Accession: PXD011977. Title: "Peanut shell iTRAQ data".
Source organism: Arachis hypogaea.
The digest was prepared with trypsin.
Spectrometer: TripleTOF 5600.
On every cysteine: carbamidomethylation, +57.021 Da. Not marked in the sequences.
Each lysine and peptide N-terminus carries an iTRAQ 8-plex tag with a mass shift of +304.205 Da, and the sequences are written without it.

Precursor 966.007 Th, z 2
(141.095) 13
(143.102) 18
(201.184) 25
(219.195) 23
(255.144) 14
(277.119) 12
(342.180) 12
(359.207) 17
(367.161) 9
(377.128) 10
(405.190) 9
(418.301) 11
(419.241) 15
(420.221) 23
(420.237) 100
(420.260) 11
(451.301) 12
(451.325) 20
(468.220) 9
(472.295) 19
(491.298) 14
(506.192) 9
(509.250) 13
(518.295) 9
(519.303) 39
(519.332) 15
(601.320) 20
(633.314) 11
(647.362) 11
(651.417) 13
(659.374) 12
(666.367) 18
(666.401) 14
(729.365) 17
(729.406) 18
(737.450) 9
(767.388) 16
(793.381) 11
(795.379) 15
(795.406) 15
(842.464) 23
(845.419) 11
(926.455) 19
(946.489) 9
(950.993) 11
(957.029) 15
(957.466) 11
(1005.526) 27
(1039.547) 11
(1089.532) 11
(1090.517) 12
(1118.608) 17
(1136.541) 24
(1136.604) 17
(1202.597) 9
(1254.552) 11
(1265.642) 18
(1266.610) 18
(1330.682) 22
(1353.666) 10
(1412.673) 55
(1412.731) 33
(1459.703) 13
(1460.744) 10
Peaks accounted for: {"y3": 359.207, "y4": 472.295, "y5": 601.320, "y7": 842.464, "y8": 1005.526, "y10": 1265.642, "y10++": 633.314, "y11": 1412.673, "b1": 420.237, "b2": 519.303, "b3": 666.367, "b4": 795.406, "b5": 926.455, "b6": 1089.532, "b7": 1202.597, "b8": 1330.682, "b9": 1459.703, "y2-NH3": 255.144, "y3-NH3": 342.180, "parent-NH3++": 957.466, "internal FE": 277.119}
First choice: DVFEMYLQEISPR
Certainty: confident, 99%
Modifications: only the fixed ones | Monoisotopic mass: 1929.9813 Da | Matched intensity: 44% | Backbone bonds with an ion: 10 of 12 | Precursor neutral mass: 1929.999 Da | Order taken from the database: S11-R13